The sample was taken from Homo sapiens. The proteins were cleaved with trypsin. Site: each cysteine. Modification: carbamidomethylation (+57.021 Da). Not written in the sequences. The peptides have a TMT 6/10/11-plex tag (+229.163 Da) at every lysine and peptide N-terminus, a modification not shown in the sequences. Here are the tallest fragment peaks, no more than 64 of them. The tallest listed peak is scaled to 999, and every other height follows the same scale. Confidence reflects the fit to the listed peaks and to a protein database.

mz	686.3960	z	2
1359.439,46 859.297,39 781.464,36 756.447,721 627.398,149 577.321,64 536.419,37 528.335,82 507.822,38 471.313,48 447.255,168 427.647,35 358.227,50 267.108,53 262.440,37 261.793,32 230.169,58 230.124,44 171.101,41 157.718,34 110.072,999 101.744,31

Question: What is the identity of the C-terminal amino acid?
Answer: Y = tyrosine.

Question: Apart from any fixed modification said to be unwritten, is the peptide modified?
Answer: No, none to report.

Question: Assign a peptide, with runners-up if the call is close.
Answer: QIGVEHVVVY (confidence 0.98)

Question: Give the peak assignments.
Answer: 110.072 imm. H | 230.169 intact tag | 267.108 int. EH | 358.227 b1 | 447.255 b6^2 | 471.313 b2 | 528.335 b3 | 627.398 b4 | 756.447 b5

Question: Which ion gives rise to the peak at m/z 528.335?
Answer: You are looking at b3 at m/z 528.335, which corresponds to the first 3 residues (QIG), charge 1+.

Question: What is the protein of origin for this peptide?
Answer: Elongation factor Tu, mitochondrial (TUFM, P49411), residues 173 to 182.